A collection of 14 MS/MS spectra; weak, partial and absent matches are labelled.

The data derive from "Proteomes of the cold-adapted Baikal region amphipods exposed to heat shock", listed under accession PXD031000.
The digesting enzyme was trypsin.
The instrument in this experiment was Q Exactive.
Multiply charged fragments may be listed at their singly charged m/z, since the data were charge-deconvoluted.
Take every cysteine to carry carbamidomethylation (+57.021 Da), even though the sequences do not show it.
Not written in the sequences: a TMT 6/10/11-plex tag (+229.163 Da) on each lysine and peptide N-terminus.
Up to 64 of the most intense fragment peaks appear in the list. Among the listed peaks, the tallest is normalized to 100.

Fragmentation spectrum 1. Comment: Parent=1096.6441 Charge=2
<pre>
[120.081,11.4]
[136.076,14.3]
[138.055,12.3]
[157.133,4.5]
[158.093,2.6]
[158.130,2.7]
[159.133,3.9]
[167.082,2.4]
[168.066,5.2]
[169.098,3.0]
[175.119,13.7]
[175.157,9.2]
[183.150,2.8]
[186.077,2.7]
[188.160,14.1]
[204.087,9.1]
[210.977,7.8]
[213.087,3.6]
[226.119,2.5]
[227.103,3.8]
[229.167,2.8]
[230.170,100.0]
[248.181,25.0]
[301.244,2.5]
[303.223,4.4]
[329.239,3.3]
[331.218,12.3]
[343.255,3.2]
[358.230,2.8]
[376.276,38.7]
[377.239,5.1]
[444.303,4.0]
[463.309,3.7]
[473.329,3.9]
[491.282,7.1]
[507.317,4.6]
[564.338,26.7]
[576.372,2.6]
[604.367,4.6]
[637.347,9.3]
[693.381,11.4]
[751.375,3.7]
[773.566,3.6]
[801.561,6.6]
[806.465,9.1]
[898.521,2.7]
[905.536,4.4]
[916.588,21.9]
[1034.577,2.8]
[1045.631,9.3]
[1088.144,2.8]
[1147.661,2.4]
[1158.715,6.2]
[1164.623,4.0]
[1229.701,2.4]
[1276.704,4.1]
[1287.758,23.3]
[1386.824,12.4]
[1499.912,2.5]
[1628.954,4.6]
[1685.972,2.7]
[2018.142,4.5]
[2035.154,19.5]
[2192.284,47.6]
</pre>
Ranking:
- TLKDELEVIEGMK | secure
Matched peaks:
y1 376.276
y2 507.317
y3 564.338
y4 693.381
y5 806.465
y6 905.536
y7 1034.577
y8 1147.661
y9 1276.704
b1 331.218
b2 444.303
b3 801.561
b4 916.588
b5 1045.631
b6 1158.715
b7 1287.758
b8 1386.824
b9 1499.912
b10 1628.954
b11 1685.972
a1 303.223
a3 773.566
parent 2192.284
cleaved tag 230.170

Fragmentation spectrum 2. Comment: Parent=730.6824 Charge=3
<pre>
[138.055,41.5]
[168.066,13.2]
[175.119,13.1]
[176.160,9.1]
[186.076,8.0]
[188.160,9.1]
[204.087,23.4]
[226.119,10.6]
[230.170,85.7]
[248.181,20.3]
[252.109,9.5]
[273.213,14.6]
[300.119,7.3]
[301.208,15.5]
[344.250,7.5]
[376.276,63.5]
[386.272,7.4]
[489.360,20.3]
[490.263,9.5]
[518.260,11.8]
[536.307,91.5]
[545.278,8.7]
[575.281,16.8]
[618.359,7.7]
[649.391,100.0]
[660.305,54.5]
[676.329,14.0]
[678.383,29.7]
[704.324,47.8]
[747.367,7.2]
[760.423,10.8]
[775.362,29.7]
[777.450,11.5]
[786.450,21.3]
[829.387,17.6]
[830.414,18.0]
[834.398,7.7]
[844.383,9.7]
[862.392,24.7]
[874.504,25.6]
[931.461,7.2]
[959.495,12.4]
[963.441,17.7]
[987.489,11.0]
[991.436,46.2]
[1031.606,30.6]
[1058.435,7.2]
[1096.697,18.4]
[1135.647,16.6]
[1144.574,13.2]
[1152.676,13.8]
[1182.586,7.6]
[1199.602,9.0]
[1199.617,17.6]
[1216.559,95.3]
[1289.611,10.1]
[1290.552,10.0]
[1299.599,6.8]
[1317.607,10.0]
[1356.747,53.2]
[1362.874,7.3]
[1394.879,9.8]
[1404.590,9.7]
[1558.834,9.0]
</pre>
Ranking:
- AGCGEASEPSDNHLCK | secure
Matched peaks:
y1 376.276
y2 536.307
y3 649.391
y4 786.450
y8 1199.602
b1 301.208
b3 518.260
b4 575.281
b5 704.324
b6 775.362
b7 862.392
b8 991.436
b11 1290.552
b12 1404.590
y8-NH3 1182.586
b7-H2O 844.383
a1 273.213
a3 490.263
a5 676.329
a6 747.367
a7 834.398
a8 963.441
int(PSD) 300.119
cleaved tag 230.170

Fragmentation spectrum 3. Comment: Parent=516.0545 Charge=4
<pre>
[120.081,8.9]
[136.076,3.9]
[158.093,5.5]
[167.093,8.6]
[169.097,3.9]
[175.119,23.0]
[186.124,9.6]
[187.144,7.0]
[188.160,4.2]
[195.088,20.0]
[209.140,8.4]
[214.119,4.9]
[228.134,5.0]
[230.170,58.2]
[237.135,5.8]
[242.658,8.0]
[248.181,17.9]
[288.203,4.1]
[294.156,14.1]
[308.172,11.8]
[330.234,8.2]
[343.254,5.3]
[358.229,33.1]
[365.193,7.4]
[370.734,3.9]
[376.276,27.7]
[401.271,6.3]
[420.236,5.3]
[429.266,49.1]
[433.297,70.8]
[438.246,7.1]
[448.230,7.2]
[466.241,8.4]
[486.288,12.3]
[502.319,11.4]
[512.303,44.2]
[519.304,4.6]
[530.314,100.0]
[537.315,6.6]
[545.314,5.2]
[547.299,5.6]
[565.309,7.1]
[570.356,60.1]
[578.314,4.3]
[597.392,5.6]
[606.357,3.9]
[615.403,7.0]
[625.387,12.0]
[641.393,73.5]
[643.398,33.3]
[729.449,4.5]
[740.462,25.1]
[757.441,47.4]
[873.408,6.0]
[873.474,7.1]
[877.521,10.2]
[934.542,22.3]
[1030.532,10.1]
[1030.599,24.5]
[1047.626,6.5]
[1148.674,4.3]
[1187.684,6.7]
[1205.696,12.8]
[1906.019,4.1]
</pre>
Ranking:
- QATINVGTIGHVAHGK | secure
Matched peaks:
y1 376.276
y2 433.297
y3 570.356
y4 641.393
y5 740.462
y5²⁺ 370.734
y6 877.521
y7 934.542
y8 1047.626
y9 1148.674
y10 1205.696
b1 358.229
b2 429.266
b3 530.314
b4 643.398
b5 757.441
y8-NH3 1030.599
y10-H2O 1187.684
b3-H2O 512.303
b4-H2O 625.387
a1 330.234
a2 401.271
a3 502.319
a4 615.403
a5 729.449
int(GH-CO) 167.093
int(NV-CO) 186.124
int(GH) 195.088
int(HV-CO) 209.140
int(NV) 214.119
int(IN) 228.134
int(HV) 237.135
int(GHV) 294.156
int(IGH) 308.172
int(GHVA) 365.193
cleaved tag 230.170

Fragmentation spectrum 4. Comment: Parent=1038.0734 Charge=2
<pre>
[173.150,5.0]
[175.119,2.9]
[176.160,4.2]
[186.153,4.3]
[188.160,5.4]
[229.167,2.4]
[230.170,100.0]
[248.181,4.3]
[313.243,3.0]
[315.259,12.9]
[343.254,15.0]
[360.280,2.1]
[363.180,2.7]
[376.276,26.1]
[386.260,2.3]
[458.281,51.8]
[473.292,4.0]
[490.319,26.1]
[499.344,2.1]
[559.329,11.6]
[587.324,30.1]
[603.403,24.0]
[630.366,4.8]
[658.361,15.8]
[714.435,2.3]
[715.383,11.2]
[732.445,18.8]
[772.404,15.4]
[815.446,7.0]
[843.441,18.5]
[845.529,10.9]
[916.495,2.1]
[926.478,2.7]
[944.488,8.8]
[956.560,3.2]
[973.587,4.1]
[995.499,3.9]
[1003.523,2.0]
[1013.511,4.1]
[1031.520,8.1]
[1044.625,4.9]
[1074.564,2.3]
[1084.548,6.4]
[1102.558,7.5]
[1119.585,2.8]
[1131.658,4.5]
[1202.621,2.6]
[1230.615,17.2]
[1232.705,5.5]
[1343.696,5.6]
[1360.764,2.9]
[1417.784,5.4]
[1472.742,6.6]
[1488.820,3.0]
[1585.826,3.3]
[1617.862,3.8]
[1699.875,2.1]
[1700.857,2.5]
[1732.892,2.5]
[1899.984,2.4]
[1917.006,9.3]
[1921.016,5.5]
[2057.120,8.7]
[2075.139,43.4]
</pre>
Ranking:
- LDEAGGATSAQIELNK | secure
Matched peaks:
y1 376.276
y2 490.319
y3 603.403
y4 732.445
y5 845.529
y6 973.587
y7 1044.625
y8 1131.658
y9 1232.705
y11 1360.764
y12 1417.784
y13 1488.820
y14 1617.862
y15 1732.892
b1 343.254
b2 458.281
b3 587.324
b4 658.361
b5 715.383
b6 772.404
b7 843.441
b8 944.488
b9 1031.520
b10 1102.558
b11 1230.615
b12 1343.696
b13 1472.742
b14 1585.826
b15 1699.875
y2-NH3 473.292
y4-H2O 714.435
y6-NH3 956.560
b8-H2O 926.478
b9-H2O 1013.511
b10-H2O 1084.548
a1 315.259
a3 559.329
a4 630.366
a7 815.446
a8 916.495
a9 1003.523
a10 1074.564
a11 1202.621
parent 2075.139
cleaved tag 230.170

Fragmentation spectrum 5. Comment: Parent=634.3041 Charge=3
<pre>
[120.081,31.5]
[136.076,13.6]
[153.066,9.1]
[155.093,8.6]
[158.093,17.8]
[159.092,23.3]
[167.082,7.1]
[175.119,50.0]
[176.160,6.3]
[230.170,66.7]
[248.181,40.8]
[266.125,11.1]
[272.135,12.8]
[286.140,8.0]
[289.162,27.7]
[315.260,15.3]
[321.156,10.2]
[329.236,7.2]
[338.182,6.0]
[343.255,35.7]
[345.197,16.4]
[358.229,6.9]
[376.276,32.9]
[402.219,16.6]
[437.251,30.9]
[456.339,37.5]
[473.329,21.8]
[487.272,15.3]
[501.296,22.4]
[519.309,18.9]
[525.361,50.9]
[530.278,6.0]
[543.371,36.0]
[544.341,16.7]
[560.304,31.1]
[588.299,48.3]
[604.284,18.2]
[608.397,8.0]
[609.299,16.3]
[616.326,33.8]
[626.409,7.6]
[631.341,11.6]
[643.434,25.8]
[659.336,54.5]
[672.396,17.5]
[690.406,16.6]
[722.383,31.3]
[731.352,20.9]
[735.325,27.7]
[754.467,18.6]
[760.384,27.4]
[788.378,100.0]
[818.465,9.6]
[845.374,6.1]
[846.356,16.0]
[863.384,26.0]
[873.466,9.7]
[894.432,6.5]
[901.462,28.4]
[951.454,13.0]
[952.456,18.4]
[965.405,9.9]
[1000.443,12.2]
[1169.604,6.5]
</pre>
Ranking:
- DGWAELHQMWENR | secure
Matched peaks:
y1 175.119
y2 289.162
y4 604.284
y5 735.325
y6 863.384
y7 1000.443
b1 345.197
b2 402.219
b3 588.299
b4 659.336
b5 788.378
b6 901.462
y1-NH3 158.093
y2-NH3 272.135
y6-H2O 845.374
y6-NH3 846.356
a3 560.304
a4 631.341
a5 760.384
a6 873.466
immonium W 159.092
cleaved tag 230.170

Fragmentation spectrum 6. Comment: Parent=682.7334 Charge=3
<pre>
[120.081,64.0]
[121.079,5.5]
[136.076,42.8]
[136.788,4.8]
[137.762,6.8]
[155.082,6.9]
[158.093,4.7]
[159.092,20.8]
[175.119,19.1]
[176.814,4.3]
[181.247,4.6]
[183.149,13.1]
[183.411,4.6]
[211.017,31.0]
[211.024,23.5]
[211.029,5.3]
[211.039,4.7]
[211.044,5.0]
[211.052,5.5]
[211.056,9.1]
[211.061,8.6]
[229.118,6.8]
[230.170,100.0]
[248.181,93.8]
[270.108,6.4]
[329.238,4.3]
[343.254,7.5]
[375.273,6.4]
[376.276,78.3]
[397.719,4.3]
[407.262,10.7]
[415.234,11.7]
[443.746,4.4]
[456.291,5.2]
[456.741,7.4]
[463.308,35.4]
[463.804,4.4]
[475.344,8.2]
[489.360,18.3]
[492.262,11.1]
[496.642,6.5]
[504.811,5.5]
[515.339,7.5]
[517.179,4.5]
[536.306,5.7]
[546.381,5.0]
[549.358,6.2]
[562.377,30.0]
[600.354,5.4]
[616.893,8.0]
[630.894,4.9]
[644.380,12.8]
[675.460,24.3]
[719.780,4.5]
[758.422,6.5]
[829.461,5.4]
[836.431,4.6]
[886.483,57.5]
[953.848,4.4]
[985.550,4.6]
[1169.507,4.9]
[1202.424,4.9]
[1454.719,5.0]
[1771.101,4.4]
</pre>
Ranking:
- TIAENAGVEASVVLSK | probable
Matched peaks:
y1 376.276
y2 463.308
y4 675.460
b3 515.339
b4 644.380
b5 758.422
b6 829.461
b7 886.483
b8 985.550
cleaved tag 230.170

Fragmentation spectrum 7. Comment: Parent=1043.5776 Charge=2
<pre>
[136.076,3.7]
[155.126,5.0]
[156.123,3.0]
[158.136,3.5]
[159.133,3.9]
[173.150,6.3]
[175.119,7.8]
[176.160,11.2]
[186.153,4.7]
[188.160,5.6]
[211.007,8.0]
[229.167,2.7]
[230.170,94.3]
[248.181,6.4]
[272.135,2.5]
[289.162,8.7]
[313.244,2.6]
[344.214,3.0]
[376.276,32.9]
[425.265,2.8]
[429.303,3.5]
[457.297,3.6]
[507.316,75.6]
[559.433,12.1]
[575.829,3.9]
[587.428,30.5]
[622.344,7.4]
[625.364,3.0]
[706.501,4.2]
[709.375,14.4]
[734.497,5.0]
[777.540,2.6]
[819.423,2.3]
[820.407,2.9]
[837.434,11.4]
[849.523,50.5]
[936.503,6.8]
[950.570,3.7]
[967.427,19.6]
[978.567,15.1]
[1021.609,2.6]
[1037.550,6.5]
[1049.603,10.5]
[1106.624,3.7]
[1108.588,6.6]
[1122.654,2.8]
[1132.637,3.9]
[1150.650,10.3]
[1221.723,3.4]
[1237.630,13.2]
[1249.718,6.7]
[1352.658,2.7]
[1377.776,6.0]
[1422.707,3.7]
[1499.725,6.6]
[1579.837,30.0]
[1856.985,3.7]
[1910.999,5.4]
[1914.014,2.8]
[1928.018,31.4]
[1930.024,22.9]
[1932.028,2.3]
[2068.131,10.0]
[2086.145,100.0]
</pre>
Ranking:
- KFDEATVQSDMK | uncertain
- KFEDATVQSDMK | outside chance
These differ by one swap of neighbours.
Matched peaks for the first candidate:
y1 376.276
y2 507.316
y3 622.344
y4 709.375
y5 837.434
y6 936.503
y7 1037.550
y8 1108.588
y9 1237.630
y10 1352.658
y11 1499.725
b1 587.428
b2 734.497
b3 849.523
b4 978.567
b5 1049.603
b6 1150.650
b6²⁺ 575.829
b7 1249.718
b7²⁺ 625.364
b8 1377.776
b10 1579.837
y5-H2O 819.423
y5-NH3 820.407
b6-H2O 1132.637
a1 559.433
a2 706.501
a4 950.570
a5 1021.609
a6 1122.654
a7 1221.723
parent 2086.145
cleaved tag 230.170

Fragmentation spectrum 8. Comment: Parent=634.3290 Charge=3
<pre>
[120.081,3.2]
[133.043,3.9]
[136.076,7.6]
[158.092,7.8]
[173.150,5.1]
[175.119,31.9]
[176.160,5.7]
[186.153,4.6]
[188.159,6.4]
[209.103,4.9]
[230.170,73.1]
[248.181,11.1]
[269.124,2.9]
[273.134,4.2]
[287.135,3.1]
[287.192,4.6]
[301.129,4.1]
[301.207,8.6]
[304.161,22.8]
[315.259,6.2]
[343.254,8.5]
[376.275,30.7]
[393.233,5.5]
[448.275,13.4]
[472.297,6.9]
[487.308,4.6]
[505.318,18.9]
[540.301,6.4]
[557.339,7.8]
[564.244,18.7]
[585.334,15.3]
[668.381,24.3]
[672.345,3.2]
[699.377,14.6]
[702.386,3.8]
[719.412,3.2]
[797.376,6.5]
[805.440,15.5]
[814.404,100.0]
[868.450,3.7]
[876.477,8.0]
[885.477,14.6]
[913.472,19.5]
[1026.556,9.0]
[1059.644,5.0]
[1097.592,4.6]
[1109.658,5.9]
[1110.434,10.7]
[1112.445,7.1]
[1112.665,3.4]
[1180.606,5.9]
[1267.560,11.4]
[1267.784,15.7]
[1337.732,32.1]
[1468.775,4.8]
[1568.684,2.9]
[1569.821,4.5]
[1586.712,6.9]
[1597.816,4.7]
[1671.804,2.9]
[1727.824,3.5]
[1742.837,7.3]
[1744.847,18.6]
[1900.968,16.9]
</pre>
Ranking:
- LETEKYDMEER | secure
Matched peaks:
y1 175.119
y2 304.161
y4 564.244
b1 343.254
b2 472.297
b4 702.386
b5 1059.644
b7 1337.732
b8 1468.775
b9 1597.816
y1-NH3 158.092
y2-NH3 287.135
a1 315.259
a9 1569.821
parent 1900.968
immonium Y 136.076
cleaved tag 230.170

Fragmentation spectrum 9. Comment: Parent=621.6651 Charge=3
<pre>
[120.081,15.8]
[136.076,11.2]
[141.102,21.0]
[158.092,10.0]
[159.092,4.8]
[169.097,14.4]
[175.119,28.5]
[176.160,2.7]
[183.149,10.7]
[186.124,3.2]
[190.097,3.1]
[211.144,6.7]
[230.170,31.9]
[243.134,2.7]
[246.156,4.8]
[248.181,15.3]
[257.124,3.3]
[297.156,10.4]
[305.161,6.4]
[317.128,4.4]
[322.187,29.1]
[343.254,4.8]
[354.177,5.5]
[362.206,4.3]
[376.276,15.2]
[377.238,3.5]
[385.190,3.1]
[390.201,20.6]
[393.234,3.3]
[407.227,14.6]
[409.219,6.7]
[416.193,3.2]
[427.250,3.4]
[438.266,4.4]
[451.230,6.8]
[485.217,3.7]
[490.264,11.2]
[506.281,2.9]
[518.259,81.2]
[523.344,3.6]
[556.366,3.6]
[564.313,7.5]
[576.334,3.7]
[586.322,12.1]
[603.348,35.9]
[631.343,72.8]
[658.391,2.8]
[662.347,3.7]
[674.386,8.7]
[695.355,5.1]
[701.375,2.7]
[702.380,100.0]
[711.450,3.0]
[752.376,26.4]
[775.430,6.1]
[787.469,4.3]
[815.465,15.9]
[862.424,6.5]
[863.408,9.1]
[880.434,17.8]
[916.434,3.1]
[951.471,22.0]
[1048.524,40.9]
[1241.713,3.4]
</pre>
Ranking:
- CQIAIPAQGMIEFR | secure
Matched peaks:
y1 175.119
y2 322.187
y3 451.230
y4 564.313
y5 695.355
y6 752.376
y7 880.434
y8 951.471
y9 1048.524
b1 390.201
b2 518.259
b3 631.343
b4 702.380
b5 815.465
y1-NH3 158.092
y2-NH3 305.161
y7-H2O 862.424
y7-NH3 863.408
a1 362.206
a2 490.264
a3 603.348
a4 674.386
a5 787.469
int(PA-CO) 141.102
int(PA) 169.097
int(IP-CO) 183.149
int(IP) 211.144
int(IE) 243.134
int(AQG) 257.124
int(PAQ) 297.156
int(QGM) 317.128
int(PAQG) 354.177
int(PAQGM) 485.217
immonium F 120.081
cleaved tag 230.170

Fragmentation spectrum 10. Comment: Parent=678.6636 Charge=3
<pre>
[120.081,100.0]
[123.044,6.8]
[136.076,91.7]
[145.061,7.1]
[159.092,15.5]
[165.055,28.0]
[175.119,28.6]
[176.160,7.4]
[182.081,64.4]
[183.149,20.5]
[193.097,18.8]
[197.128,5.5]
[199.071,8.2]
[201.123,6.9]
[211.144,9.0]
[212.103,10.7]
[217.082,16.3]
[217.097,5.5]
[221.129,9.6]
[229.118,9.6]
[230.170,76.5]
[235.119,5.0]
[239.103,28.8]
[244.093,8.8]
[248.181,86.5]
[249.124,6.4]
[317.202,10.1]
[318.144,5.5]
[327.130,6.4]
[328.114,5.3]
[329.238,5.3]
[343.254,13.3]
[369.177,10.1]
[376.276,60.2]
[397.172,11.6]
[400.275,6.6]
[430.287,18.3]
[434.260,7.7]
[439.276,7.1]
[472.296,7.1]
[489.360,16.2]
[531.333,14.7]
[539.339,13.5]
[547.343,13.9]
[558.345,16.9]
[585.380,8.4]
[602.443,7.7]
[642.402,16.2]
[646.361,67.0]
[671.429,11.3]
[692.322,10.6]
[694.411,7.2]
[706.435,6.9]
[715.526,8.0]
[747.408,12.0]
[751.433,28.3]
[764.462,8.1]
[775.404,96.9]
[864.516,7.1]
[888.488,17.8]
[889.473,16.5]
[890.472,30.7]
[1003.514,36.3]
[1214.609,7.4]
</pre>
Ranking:
- SITDELDQTFSELSGY | secure
Matched peaks:
y1 182.081
y2 239.103
b1 317.202
b2 430.287
b3 531.333
b4 646.361
b5 775.404
b6 888.488
b7 1003.514
b9-H2O 1214.609
a5 747.408
int(SG) 145.061
int(TD-H2O) 199.071
int(LS) 201.123
int(TD) 217.082
int(TF-CO) 221.129
int(LD) 229.118
int(DQ) 244.093
int(TF) 249.124
immonium F 120.081
immonium Y 136.076
cleaved tag 230.170

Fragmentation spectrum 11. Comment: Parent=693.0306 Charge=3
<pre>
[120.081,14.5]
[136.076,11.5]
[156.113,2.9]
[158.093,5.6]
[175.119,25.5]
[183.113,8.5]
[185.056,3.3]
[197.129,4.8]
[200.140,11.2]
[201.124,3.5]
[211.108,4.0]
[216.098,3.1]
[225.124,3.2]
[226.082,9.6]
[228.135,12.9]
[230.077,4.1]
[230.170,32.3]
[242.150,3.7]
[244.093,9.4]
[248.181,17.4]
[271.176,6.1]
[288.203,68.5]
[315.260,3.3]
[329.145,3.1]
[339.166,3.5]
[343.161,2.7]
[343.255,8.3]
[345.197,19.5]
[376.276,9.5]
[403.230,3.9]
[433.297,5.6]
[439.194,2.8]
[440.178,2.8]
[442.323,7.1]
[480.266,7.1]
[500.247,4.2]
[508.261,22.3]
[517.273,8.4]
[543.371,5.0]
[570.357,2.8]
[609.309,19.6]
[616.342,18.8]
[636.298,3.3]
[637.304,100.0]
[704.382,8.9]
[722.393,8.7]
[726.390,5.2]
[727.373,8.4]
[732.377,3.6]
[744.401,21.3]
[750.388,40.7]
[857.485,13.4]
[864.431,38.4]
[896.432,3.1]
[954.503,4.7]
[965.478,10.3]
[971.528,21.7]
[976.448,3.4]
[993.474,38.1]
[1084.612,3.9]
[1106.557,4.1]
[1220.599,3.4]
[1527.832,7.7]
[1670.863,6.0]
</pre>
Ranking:
- DYEINELNIQVNDLR | secure
Matched peaks:
y1 175.119
y2 288.203
y3 403.230
y4 517.273
y5 616.342
y6 744.401
y7 857.485
y8 971.528
y9 1084.612
b1 345.197
b2 508.261
b3 637.304
b4 750.388
b5 864.431
b6 993.474
b7 1106.557
b8 1220.599
y1-NH3 158.093
y2-NH3 271.176
y4-NH3 500.247
y6-H2O 726.390
y6-NH3 727.373
y8-NH3 954.503
b4-H2O 732.377
b6-NH3 976.448
a2 480.266
a3 609.309
a4 722.393
a6 965.478
int(IN-CO) 200.140
int(NE-CO) 216.098
int(NE-H2O) 226.082
int(IN) 228.135
int(ND) 230.077
int(IQ) 242.150
int(NE) 244.093
int(VND) 329.145
int(NDL) 343.161
immonium Y 136.076
cleaved tag 230.170

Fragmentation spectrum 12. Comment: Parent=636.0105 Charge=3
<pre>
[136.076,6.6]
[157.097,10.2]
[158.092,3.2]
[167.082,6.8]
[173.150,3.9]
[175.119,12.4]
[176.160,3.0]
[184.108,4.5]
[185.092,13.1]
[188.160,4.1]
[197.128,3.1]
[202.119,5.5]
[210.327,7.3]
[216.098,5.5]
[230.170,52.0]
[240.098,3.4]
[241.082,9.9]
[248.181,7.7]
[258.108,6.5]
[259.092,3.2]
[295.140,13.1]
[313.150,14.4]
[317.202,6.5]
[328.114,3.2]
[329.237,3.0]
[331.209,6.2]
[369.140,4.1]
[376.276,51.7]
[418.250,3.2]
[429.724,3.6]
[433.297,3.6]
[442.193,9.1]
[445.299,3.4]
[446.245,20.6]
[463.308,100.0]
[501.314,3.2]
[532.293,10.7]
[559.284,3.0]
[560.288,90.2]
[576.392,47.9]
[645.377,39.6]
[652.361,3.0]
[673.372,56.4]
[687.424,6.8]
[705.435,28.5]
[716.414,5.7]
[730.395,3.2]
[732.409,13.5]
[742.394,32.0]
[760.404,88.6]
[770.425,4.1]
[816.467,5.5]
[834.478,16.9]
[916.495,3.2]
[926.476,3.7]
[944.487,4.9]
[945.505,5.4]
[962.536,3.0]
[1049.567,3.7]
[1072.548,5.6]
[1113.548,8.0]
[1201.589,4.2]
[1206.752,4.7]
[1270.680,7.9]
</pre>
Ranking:
- SENISPSQEELSK | secure
Matched peaks:
y1 376.276
y2 463.308
y3 576.392
y4 705.435
y5 834.478
y6 962.536
y7 1049.567
b1 317.202
b2 446.245
b3 560.288
b4 673.372
b5 760.404
b7 944.487
b8 1072.548
b9 1201.589
y2-H2O 445.299
y4-H2O 687.424
y5-H2O 816.467
y6-NH3 945.505
b5-H2O 742.394
b7-H2O 926.476
a2 418.250
a3 532.293
a4 645.377
a5 732.409
a7 916.495
int(SP-CO) 157.097
int(SP-H2O) 167.082
int(SP) 185.092
int(SQ) 216.098
int(QE-H2O) 240.098
int(EE-H2O) 241.082
int(QE) 258.108
int(EE) 259.092
int(PSQ-H2O) 295.140
int(PSQ) 313.150
int(PSQE) 442.193
cleaved tag 230.170

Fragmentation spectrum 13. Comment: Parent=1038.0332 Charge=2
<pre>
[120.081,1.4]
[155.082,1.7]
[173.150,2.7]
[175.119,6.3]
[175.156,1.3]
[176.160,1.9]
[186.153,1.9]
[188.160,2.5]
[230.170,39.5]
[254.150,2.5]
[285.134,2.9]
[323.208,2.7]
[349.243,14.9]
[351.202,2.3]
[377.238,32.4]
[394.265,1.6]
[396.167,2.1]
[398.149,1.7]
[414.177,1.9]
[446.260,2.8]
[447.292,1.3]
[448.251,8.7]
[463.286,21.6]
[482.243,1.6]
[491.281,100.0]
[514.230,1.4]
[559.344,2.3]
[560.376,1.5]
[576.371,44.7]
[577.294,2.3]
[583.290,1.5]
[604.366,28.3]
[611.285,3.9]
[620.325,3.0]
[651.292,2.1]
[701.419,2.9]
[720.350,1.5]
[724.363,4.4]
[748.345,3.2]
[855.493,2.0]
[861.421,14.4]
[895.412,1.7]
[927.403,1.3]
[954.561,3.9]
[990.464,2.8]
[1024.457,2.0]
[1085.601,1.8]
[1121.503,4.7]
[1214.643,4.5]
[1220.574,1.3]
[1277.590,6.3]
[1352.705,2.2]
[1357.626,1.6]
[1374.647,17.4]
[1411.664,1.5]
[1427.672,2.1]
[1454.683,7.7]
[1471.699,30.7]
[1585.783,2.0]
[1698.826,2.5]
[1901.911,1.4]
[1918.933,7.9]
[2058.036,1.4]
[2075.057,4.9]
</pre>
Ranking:
- FNLPPGVMEHFETATR | secure
Matched peaks:
y1 175.119
y4 448.251
y5 577.294
y6 724.363
y7 861.421
y8 990.464
y9 1121.503
y10 1220.574
y11 1277.590
y12 1374.647
y13 1471.699
y15 1698.826
b1 377.238
b2 491.281
b3 604.366
b4 701.419
b6 855.493
b7 954.561
b8 1085.601
b9 1214.643
y12-NH3 1357.626
y13-NH3 1454.683
a1 349.243
a2 463.286
a3 576.371
parent 2075.057
int(PG) 155.082
int(PGV) 254.150
int(HF) 285.134
int(PPGV) 351.202
int(EHF-H2O) 396.167
int(MEH) 398.149
int(EHF) 414.177
int(PPGVM) 482.243
int(PGVME) 514.230
int(PPGVME) 611.285
int(PGVMEH) 651.292
immonium F 120.081
cleaved tag 230.170

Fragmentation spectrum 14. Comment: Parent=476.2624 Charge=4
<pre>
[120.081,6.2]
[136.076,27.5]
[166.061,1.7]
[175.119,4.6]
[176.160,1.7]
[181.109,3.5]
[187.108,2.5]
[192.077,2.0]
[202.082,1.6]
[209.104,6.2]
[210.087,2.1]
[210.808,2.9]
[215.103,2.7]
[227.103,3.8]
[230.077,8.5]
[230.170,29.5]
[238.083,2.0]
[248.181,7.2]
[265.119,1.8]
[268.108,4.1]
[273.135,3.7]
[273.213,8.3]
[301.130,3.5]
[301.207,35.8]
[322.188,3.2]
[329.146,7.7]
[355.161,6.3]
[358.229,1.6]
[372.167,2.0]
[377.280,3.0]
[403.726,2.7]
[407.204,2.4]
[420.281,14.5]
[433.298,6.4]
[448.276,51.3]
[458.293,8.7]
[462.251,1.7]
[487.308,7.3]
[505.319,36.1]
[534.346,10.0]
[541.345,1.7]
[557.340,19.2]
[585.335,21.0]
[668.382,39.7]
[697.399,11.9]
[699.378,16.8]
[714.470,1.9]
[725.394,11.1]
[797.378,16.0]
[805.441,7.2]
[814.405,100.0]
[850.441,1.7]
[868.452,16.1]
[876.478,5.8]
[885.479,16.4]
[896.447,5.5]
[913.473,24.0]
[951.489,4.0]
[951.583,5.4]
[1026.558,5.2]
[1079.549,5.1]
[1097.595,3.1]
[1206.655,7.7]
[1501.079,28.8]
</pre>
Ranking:
- AFHNDVLAHYEK | secure
Matched peaks:
y2 505.319
y3 668.382
y4 805.441
y5 876.478
b1 301.207
b2 448.276
b3 585.335
b4 699.378
b5 814.405
b6 913.473
b7 1026.558
b8 1097.595
y2-H2O 487.308
b5-NH3 797.378
b6-NH3 896.447
a1 273.213
a2 420.281
a3 557.340
a6 885.479
int(AH-CO) 181.109
int(DV-CO) 187.108
int(ND-CO) 202.082
int(AH) 209.104
int(DV) 215.103
int(ND) 230.077
int(HY-CO) 273.135
int(HY) 301.130
int(LAH) 322.188
int(NDV) 329.146
int(AHY) 372.167
immonium F 120.081
immonium Y 136.076
cleaved tag 230.170